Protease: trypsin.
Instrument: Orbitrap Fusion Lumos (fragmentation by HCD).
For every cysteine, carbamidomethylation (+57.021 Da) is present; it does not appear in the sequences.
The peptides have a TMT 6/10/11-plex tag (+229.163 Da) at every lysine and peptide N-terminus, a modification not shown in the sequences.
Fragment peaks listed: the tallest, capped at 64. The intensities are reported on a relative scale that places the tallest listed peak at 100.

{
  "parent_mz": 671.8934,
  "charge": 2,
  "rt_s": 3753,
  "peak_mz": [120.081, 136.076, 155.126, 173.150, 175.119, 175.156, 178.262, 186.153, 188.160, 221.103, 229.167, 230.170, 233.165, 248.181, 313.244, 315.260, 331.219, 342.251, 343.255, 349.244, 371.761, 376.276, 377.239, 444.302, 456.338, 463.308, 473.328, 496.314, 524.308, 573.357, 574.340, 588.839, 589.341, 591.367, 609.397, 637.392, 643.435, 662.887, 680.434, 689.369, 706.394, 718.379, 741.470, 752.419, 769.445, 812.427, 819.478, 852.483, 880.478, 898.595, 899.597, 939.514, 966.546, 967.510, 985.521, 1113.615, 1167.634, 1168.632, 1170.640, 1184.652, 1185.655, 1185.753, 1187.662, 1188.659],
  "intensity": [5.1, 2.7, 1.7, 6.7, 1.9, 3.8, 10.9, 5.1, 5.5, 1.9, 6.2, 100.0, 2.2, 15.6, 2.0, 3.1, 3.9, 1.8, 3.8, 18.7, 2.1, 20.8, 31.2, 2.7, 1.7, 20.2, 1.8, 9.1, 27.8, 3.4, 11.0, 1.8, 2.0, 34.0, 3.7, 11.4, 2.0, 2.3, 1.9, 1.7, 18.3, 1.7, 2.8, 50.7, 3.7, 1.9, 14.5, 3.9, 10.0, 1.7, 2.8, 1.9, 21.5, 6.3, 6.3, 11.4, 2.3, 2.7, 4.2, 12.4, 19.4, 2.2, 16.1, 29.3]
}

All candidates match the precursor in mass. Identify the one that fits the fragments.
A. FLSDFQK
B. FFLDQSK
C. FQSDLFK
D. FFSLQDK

Option: B; peptide: FFLDQSK.

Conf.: 0.99
Assignments:
- y1, 376.28
- y2, 463.31
- y3, 591.37
- y4, 706.39
- y5, 819.48
- y6, 966.55
- b1, 377.24
- b2, 524.31
- b3, 637.39
- b4, 752.42
- b5, 880.48
- b6, 967.51
- y3-H2O, 573.36
- y3-NH3, 574.34
- y4-NH3, 689.37
- a1, 349.24
- a2, 496.31
- a3, 609.40
- a5, 852.48
- a6, 939.51
- p-H2O^2+, 662.89
- Imm-F, 120.08
- whole tag, 230.17